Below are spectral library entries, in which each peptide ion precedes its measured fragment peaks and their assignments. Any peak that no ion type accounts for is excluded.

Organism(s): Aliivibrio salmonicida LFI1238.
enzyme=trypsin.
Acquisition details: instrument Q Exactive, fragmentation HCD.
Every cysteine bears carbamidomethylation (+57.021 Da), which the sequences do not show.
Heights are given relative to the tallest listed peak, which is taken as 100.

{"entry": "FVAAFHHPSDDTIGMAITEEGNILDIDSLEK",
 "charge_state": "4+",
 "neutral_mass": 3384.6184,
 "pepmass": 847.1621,
 "data": [[241.082, 7, "internal EE-H2O"], [247.144, 16, "b2"], [258.145, 11, "y2-H2O"], [259.092, 6, "internal EE"], [276.155, 11, "y2"], [283.103, 7, "internal EGN-H2O"], [298.139, 8, "internal IDS-H2O"], [301.114, 6, "internal EGN"], [316.150, 5, "internal IDS"], [318.181, 9, "b3"], [360.139, 11, "internal TEE"], [389.240, 8, "y3"], [431.177, 6, "internal DIDS"], [476.271, 30, "y4"], [591.298, 25, "y5"], [612.775, 11, "b11++"], [654.293, 20, "b12-H2O++"], [663.298, 26, "b12++"], [673.350, 5, "b6"], [704.382, 28, "y6"], [710.836, 11, "b13-H2O++"], [719.841, 10, "b13++"], [739.347, 10, "b14-H2O++"], [748.351, 94, "b14++"], [810.404, 17, "b7"], [813.871, 43, "b15++"], [819.409, 59, "y7"], [849.390, 67, "b16++"], [905.932, 12, "b17++"], [932.493, 100, "y8"], [947.450, 8, "b18-H2O++"], [947.952, 12, "b18-H2O++ isotope"], [956.457, 5, "b18++"], [1045.577, 14, "y9"], [1159.620, 10, "y10"], [1171.028, 6, "b22++"], [1199.619, 6, "y11-NH3"], [1216.642, 21, "y11"], [1307.577, 5, "b12-H2O"], [1325.589, 6, "b12"], [1345.685, 9, "y12"], [1438.674, 8, "b13"], [1495.696, 7, "b14"], [1697.770, 5, "b16"], [1698.776, 6, "b16 isotope"]]}
Conf.: almost certain

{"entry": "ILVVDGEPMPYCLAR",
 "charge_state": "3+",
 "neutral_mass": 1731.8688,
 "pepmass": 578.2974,
 "data": [[136.076, 10, "Imm-Y"], [175.119, 16, "y1"], [185.165, 5, "internal LV-CO"], [187.071, 6, "internal GE"], [199.181, 27, "a2"], [201.106, 10, "internal PM-CO"], [213.160, 4, "internal LV"], [227.103, 4, "internal EP"], [227.175, 28, "b2"], [229.101, 5, "internal PM"], [233.128, 14, "internal PY-CO"], [261.123, 6, "internal PY"], [272.124, 4, "internal VDG"], [302.098, 11, "internal DGE"], [326.244, 11, "b3"], [359.239, 4, "y3"], [390.197, 28, "y6++"], [401.166, 9, "internal VDGE"], [421.154, 7, "internal PYC"], [519.271, 23, "y4"], [597.361, 4, "b6"], [682.334, 21, "y5"], [726.404, 12, "b7"], [762.360, 5, "y6-NH3"], [779.387, 100, "y6"], [1007.481, 19, "y8"]]}
Conf.: almost certain

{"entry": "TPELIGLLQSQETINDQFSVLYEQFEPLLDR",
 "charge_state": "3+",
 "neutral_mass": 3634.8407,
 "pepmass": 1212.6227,
 "data": [[249.160, 6, "internal LY-CO"], [258.109, 4, "internal QE"], [276.134, 4, "internal QF"], [277.154, 3, "internal LY"], [290.146, 15, "y2"], [293.113, 4, "internal YE"], [310.139, 3, "b3-H2O"], [326.172, 3, "internal ETI-H2O"], [328.150, 12, "b3"], [340.186, 14, "internal PEL"], [344.182, 4, "internal ETI"], [358.135, 13, "internal NDQ"], [403.230, 9, "y3"], [405.176, 3, "internal EQF"], [413.239, 5, "a4"], [421.172, 4, "internal YEQ"], [423.224, 4, "b4-H2O"], [439.255, 3, "internal PLLD"], [441.234, 19, "b4"], [453.271, 7, "internal PELI"], [505.204, 4, "internal NDQF"], [510.292, 4, "internal PELIG"], [526.323, 6, "a5"], [536.308, 5, "b5-H2O"], [554.318, 15, "b5"], [593.330, 5, "b6-H2O"], [596.340, 6, "y5-NH3"], [611.340, 9, "b6"], [613.367, 100, "y5"], [623.377, 5, "internal PELIGL"], [696.429, 6, "a7"], [706.416, 9, "b7-H2O"], [724.425, 17, "b7"], [742.409, 26, "y6"], [819.498, 5, "b8-H2O"], [837.507, 13, "b8"], [889.478, 24, "y7"], [947.557, 3, "b9-H2O"], [965.566, 11, "b9"], [999.526, 4, "y8-H2O"], [1000.513, 7, "y8-NH3"], [1017.537, 21, "y8"], [1052.604, 3, "b10"], [1128.569, 4, "y9-H2O"], [1146.579, 34, "y9"], [1180.660, 3, "b11"], [1309.641, 47, "y10"], [1392.741, 6, "b13-H2O"], [1410.750, 4, "b13"], [1422.727, 33, "y11"], [1505.824, 5, "b14-H2O"], [1506.825, 5, "b14-H2O isotope"], [1521.796, 8, "y12"], [1523.822, 7, "b14"], [1608.828, 13, "y13"], [1755.897, 5, "y14"]]}
Conf.: almost certain